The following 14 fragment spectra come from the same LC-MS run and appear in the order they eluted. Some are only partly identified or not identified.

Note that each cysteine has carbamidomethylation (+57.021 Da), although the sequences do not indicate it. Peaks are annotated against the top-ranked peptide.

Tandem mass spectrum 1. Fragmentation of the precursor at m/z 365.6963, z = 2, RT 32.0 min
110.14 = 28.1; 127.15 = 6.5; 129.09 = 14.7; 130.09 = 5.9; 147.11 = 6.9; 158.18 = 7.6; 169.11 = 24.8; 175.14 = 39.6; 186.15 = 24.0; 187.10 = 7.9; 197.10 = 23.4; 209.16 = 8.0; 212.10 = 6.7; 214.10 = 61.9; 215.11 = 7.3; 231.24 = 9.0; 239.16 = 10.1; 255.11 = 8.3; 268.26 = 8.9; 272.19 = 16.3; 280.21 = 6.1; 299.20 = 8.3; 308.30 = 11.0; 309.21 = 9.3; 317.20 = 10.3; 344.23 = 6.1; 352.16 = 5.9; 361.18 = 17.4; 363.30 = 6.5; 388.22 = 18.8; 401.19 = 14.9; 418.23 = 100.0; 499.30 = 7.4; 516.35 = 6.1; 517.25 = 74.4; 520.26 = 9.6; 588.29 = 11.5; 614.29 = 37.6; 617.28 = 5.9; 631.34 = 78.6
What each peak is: 175.14 [y1] | 361.18 [y3] | 418.23 [y4] | 517.25 [y5] | 631.34 [y6] | 214.10 [b2] | 158.18 [y1-NH3] | 344.23 [y3-NH3] | 401.19 [y4-NH3] | 499.30 [y5-H2O] | 614.29 [y6-NH3] | 197.10 [b2-NH3] | 352.16 [b4-H2O] | 186.15 [a2]
Proposed peptide: VNVGGER
Probability correct: 99%
Molecular formula: C29H51N11O11; Monoisotopic mass: 729.3770 Da

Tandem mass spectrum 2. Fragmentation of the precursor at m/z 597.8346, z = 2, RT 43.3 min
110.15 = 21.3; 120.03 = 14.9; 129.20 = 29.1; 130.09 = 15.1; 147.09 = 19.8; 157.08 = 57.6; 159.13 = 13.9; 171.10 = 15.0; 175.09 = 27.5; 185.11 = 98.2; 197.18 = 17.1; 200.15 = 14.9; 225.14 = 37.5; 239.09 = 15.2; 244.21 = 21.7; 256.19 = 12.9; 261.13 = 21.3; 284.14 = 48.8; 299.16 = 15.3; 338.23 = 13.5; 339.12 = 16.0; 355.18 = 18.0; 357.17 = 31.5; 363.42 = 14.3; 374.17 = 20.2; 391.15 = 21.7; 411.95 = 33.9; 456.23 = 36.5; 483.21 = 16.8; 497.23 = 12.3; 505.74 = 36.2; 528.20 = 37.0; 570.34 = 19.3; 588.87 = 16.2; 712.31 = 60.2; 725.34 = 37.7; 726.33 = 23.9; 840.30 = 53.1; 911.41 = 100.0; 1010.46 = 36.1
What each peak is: 175.09 [y1] | 391.15 [y3] | 528.20 [y4] | 712.31 [y6] | 357.17 [y6^2] | 840.30 [y7] | 911.41 [y8] | 456.23 [y8^2] | 1010.46 [y9] | 505.74 [y9^2] | 185.11 [b2] | 284.14 [b3] | 355.18 [b4] | 483.21 [b5] | 374.17 [y3-NH3] | 256.19 [a3] | 157.08 [a2 or y1-H2O] | 588.87 [precursor-H2O^2] | 110.15 [imm H]
Proposed peptide: ALVAQLAHSER
Probability correct: 99%
Molecular formula: C51H87N17O16; Monoisotopic mass: 1193.6517 Da

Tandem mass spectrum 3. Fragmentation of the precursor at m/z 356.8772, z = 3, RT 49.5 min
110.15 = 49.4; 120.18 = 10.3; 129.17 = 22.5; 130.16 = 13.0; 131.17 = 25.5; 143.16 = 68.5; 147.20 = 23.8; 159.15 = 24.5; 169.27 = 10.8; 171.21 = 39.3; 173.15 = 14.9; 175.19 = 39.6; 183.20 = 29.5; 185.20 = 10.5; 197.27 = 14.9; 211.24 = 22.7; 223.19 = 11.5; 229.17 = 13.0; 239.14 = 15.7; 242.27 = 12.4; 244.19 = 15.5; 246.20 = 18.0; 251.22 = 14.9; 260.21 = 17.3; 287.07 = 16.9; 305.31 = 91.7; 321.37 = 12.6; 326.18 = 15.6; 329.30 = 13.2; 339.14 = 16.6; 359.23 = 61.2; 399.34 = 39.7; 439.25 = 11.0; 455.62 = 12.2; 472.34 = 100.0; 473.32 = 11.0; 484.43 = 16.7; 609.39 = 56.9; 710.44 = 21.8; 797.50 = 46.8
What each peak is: 175.19 [y1] | 246.20 [y2] | 472.34 [y4] | 609.39 [y5] | 305.31 [y5^2] | 797.50 [y7] | 399.34 [y7^2] | 484.43 [y9^2] | 159.15 [b2] | 229.17 [y2-NH3] | 131.17 [a2] | 244.19 [a3] | 359.23 [y3 or b4] | 710.44 [y6 or b7] | 110.15 [imm H] | 473.32 [y4 M+1]
Proposed peptide: TGLSTHLLAR
Probability correct: 99%
Molecular formula: C46H81N15O14; Monoisotopic mass: 1067.6087 Da

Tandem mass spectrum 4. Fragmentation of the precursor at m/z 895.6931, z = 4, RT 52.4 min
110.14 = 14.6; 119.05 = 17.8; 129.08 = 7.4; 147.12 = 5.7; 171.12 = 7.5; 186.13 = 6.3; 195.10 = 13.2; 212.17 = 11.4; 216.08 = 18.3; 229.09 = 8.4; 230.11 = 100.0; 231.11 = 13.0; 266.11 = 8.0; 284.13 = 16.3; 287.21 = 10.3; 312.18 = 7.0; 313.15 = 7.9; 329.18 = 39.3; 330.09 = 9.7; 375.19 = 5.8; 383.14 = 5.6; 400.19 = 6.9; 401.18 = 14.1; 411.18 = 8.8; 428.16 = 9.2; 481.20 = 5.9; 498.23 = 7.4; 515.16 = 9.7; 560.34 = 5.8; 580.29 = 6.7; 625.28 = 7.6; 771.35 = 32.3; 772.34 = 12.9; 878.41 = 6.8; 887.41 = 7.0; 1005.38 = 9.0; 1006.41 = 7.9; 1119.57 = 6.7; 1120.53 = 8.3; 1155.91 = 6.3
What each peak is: 147.12 [y1] | 284.13 [y2] | 771.35 [y6] | 1005.38 [y8] | 1119.57 [y9] | 1120.53 [y20^2] | 230.11 [b2] | 329.18 [b3] | 428.16 [b4] | 129.08 [y1-H2O] | 266.11 [y2-H2O] | 312.18 [b3-NH3] | 411.18 [b4-NH3] | 400.19 [a4] | 110.14 [imm H] | 772.34 [y6 M+1]
Proposed peptide: TQVVNNTNAISQANQNLANHAAADNPHPNYLHK
Probability correct: 90%
Molecular formula: C151H235N51O51; Monoisotopic mass: 3578.7363 Da

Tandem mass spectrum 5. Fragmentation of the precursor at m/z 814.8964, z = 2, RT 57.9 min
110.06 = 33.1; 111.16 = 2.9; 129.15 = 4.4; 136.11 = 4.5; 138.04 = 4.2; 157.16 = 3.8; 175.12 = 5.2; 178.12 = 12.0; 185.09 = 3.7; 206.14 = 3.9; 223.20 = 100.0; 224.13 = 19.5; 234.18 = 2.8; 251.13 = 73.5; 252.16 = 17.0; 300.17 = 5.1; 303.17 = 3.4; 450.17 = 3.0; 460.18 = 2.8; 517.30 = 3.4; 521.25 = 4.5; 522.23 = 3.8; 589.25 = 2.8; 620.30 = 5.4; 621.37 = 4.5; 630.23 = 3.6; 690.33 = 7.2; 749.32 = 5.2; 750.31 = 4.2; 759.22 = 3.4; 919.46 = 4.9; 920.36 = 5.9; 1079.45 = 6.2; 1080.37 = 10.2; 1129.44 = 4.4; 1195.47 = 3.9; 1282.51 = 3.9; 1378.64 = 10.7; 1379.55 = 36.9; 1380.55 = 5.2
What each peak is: 175.12 [y1] | 303.17 [y3] | 450.17 [y4] | 521.25 [y5] | 620.30 [y6] | 919.46 [y9] | 460.18 [y9^2] | 1079.45 [y10] | 1378.64 [y13] | 251.13 [b2] | 157.16 [y1-H2O] | 1379.55 [b13-H2O] | 223.20 [a2] | 1080.37 [a10] | 1380.55 [b13-H2O M+1]
Proposed peptide: HLPSDCGIEVAFAGR
Probability correct: 99%
Molecular formula: C70H109N21O22S; Monoisotopic mass: 1627.7777 Da

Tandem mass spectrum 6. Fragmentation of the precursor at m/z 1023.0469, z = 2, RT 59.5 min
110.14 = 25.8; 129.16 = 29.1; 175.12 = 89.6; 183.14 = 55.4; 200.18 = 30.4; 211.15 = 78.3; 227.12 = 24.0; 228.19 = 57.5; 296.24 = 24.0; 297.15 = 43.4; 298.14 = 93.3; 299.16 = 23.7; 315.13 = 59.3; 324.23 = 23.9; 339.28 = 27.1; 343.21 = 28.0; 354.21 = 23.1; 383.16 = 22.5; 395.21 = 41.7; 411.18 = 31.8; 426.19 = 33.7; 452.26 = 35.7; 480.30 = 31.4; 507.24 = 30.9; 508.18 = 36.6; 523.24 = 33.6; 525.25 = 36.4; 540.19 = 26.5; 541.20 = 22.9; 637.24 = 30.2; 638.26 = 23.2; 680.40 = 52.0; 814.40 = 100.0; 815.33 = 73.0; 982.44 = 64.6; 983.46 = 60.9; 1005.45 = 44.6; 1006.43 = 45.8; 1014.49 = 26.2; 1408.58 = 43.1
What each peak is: 814.40 [y6] | 982.44 [y8] | 228.19 [b2] | 315.13 [b3] | 525.25 [b5] | 129.16 [y1-H2O] | 211.15 [b2-NH3] | 297.15 [b3-H2O] | 298.14 [b3-NH3] | 395.21 [b4-NH3] | 507.24 [b5-H2O] | 508.18 [b5-NH3] | 200.18 [a2]
Proposed peptide: QVSPLIPEAQPAPQQWQK
Probability correct: 90%
Molecular formula: C93H145N25O27; Monoisotopic mass: 2044.0742 Da

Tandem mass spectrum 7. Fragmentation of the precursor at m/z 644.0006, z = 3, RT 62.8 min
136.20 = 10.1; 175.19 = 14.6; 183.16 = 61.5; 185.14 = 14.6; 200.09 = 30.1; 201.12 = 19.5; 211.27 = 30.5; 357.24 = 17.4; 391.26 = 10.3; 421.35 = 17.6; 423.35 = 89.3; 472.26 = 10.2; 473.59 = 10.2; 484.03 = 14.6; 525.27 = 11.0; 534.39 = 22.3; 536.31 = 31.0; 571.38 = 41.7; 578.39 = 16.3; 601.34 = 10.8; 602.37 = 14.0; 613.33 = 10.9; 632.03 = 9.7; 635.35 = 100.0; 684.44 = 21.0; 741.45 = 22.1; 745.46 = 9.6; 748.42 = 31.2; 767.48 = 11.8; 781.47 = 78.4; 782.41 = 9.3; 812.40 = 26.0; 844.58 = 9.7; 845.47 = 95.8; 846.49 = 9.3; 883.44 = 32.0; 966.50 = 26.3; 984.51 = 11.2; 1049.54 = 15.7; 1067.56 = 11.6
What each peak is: 175.19 [y1] | 421.35 [y3] | 211.27 [y3^2] | 536.31 [y4] | 635.35 [y5] | 748.42 [y6] | 845.47 [y7] | 473.59 [y8^2] | 745.46 [y13^2] | 200.09 [b2] | 578.39 [b5] | 741.45 [b6] | 812.40 [b7] | 883.44 [b8] | 984.51 [b9] | 966.50 [b9-H2O] | 1067.56 [b10-H2O] | 423.35 [y7^2 or b4-H2O] | 136.20 [imm Y] | 846.49 [y7 M+1]
Proposed peptide: AQLQHYAATTPIVDM[Oxidation]VR
Probability correct: 99%
Molecular formula: C84H136N24O26S; Monoisotopic mass: 1928.9778 Da

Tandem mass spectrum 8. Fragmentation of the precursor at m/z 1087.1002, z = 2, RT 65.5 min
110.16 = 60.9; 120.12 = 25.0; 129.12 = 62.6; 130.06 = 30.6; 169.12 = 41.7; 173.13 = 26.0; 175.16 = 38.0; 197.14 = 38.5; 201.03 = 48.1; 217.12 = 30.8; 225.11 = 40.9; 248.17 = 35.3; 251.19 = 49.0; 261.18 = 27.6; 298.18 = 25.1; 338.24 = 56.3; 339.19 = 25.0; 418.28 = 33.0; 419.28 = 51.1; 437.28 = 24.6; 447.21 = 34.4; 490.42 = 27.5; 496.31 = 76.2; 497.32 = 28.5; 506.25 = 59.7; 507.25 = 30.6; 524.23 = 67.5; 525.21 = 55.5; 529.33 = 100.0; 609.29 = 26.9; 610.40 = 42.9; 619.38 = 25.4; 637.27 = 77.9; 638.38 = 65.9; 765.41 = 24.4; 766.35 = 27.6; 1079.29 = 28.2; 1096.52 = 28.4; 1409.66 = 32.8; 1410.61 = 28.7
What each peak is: 248.17 [y2] | 418.28 [y4] | 201.03 [b2] | 524.23 [b5] | 637.27 [b6] | 765.41 [b7] | 129.12 [y1-H2O] | 506.25 [b5-H2O] | 619.38 [b6-H2O] | 173.13 [a2] | 609.29 [a6] | 110.16 [imm H] | 120.12 [imm F]
Proposed peptide: SLVSHLKPVTTTDTFQGLTK
Probability correct: 90%
Molecular formula: C97H161N25O31; Monoisotopic mass: 2172.1790 Da

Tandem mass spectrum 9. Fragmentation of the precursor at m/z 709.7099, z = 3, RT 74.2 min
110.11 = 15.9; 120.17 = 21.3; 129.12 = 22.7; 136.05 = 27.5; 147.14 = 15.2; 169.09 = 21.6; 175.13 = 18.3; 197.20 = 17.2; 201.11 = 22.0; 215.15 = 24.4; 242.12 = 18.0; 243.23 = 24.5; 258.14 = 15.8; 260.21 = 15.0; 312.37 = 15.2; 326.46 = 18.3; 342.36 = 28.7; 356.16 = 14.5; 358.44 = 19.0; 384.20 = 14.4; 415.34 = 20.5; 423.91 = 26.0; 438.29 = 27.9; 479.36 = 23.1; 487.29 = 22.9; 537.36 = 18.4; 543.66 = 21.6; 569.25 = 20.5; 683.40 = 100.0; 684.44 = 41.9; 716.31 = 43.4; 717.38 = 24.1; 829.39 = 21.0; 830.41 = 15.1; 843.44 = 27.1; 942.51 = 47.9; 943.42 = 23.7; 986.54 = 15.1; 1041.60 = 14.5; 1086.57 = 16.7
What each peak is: 147.14 [y1] | 487.29 [y4] | 683.40 [y6] | 342.36 [y6^2] | 942.51 [y8] | 1041.60 [y9] | 384.20 [b3] | 569.25 [b6] | 716.31 [b7] | 829.39 [b8] | 415.34 [b8^2] | 479.36 [b9^2] | 1086.57 [b10] | 543.66 [b10^2] | 129.12 [y1-H2O] | 356.16 [a3 or y3-H2O] | 110.11 [imm H] | 684.44 [y6 M+1] | 717.38 [b7 M+1] | 943.42 [y8 M+1]
Proposed peptide: FVHGGAM[Oxidation]LQEVCVPVLQVK
Probability correct: 99%
Molecular formula: C95H155N25O26S2; Monoisotopic mass: 2126.1017 Da

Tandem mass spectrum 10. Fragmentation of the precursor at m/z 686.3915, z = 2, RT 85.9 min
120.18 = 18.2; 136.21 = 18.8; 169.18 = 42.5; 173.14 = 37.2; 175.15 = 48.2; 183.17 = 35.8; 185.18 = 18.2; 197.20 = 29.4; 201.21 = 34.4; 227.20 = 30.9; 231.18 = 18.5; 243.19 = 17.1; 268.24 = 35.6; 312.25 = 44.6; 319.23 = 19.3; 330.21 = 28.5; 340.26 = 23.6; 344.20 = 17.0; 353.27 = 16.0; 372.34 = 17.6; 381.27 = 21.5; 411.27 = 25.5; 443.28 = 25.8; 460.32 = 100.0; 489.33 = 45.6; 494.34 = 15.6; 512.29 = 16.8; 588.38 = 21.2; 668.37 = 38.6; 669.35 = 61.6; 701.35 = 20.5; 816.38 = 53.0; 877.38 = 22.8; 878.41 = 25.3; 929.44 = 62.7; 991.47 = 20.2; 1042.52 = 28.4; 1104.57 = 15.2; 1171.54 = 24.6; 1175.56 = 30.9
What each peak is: 319.23 [y3] | 489.33 [y5] | 588.38 [y6] | 701.35 [y7] | 816.38 [y8] | 929.44 [y9] | 1042.52 [y10] | 1171.54 [y11] | 201.21 [b2] | 330.21 [b3] | 443.28 [b4] | 183.17 [b2-H2O] | 312.25 [b3-H2O] | 173.14 [a2]
Proposed peptide: VTELLDLVGLGDK
Probability correct: 99%
Molecular formula: C61H106N14O21; Monoisotopic mass: 1370.7657 Da

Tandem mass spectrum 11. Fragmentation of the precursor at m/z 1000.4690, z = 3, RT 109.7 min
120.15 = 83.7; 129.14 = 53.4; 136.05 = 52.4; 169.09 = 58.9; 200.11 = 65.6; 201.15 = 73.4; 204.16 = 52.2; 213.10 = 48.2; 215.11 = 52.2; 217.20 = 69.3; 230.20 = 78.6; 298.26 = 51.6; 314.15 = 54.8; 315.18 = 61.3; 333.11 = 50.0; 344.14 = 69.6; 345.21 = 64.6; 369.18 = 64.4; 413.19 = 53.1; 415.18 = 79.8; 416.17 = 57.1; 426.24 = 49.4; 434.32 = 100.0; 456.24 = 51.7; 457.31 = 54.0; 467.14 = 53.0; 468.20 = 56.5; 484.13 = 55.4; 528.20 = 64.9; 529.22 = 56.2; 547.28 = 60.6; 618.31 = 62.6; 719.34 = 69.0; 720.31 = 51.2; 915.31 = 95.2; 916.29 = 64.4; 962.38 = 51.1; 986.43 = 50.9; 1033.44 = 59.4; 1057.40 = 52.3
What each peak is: 204.16 [y2] | 333.11 [y3] | 434.32 [y4] | 547.28 [y5] | 618.31 [y6] | 719.34 [y7] | 129.14 [y1-H2O] | 120.15 [imm F]
Proposed peptide: ADNTM[Oxidation]FIGNDPVTDDTMIAELTALTEGK
Probability correct: 35%
Next best: ADNTMFIGNDPVTDDTM[Oxidation]IAELTALTEGK, probability 20%; none of these, probability 45%
Positional isomers that this scan does not fully resolve.

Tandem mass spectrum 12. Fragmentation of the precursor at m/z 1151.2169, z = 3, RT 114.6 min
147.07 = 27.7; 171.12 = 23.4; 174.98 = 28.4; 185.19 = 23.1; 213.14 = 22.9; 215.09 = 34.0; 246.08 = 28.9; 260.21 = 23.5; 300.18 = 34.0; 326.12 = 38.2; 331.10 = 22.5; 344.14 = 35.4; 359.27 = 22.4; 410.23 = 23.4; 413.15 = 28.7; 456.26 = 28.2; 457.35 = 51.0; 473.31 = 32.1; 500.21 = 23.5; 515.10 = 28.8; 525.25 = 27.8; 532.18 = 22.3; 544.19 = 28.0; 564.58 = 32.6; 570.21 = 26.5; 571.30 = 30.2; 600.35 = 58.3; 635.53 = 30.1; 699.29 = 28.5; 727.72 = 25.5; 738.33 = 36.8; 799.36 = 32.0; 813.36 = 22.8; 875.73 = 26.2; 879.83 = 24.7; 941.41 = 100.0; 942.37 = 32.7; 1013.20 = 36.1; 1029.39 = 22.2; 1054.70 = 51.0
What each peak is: 147.07 [y1] | 1013.20 [y8] | 727.72 [y12^2] | 213.14 [b2] | 1029.39 [b11] | 260.21 [y2-H2O] | 410.23 [b5-H2O] | 570.21 [b6-H2O] | 185.19 [a2]
Proposed peptide: IVGTGCALSAVVAASCALPGAALDNVASACCWMK
Probability correct: 60%
Next best: none of these, probability 40%

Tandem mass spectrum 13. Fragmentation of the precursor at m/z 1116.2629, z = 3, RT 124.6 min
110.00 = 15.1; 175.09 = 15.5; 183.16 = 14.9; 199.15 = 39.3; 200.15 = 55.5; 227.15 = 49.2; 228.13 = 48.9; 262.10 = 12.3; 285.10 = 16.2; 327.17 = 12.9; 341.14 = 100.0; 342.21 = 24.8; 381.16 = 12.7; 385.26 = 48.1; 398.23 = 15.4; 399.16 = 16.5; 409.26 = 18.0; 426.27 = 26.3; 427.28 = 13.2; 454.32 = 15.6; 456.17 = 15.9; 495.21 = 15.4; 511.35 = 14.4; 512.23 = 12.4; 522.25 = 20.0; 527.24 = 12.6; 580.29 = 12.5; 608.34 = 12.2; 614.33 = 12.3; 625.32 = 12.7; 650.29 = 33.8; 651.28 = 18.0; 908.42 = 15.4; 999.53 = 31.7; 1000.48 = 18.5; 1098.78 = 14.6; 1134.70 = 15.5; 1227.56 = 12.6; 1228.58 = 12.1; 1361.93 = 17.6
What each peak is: 175.09 [y1] | 385.26 [y3] | 522.25 [y4] | 262.10 [y4^2] | 650.29 [y5] | 999.53 [y8] | 1227.56 [y10] | 614.33 [y10^2] | 580.29 [y15^3] | 1098.78 [y19^2] | 1361.93 [y24^2] | 908.42 [y24^3] | 227.15 [b2] | 341.14 [b3] | 454.32 [b4] | 511.35 [b5] | 625.32 [b6] | 608.34 [b6-NH3] | 199.15 [a2] | 426.27 [a4] | 110.00 [imm H] | 651.28 [y5 M+1] | 1000.48 [y8 M+1] | 1228.58 [y10 M+1]
Proposed peptide: IINIGNPDNEASIQELATLLLDSFDKHPLR
Probability correct: 90%
Molecular formula: C148H240N40O48; Monoisotopic mass: 3345.7569 Da

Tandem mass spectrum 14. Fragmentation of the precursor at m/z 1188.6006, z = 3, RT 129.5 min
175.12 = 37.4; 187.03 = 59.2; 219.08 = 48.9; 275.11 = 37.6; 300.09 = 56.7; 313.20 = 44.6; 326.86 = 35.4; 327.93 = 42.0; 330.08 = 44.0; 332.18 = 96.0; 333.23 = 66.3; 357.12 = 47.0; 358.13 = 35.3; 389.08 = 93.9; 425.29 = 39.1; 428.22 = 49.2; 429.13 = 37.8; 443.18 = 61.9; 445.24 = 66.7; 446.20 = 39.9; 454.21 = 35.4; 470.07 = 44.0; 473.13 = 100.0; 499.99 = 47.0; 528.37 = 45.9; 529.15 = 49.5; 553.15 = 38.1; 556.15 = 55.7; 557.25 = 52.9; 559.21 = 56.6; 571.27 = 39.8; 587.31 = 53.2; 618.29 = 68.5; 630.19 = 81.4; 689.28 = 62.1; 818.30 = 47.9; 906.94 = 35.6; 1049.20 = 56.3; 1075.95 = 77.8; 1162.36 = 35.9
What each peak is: 275.11 [y2] | 473.13 [y4] | 587.31 [y5] | 1075.95 [y20^2] | 187.03 [b2] | 389.08 [b4] | 559.21 [b6] | 630.19 [b7]
Proposed peptide: ADSDIGALDLTLDIGNAAFSTVFSRPVTENPTQK
Probability correct: 60%
Next best: none of these, probability 40%

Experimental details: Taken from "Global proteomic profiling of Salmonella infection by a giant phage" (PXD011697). Sample origin: Salmonella phage SPN3US. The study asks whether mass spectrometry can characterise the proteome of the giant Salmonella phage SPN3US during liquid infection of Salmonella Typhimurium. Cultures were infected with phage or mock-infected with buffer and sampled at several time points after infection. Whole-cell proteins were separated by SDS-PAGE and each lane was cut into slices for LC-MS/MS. Cells pelleted, boiled in SDS buffer, separated on 12% SDS-PAGE, each lane cut into six slices, reduced (TCEP), alkylated (iodoacetamide), trypsin digested in gel; HPLC-ESI-MS/MS on Orbitrap Fusion Lumos. The sample: material: cells; medium: M9CA medium with glucose. Proteolytic enzyme: trypsin. Instrument used: Orbitrap Fusion Lumos. Fragment masses are of low resolution, good to about 0.5 m/z.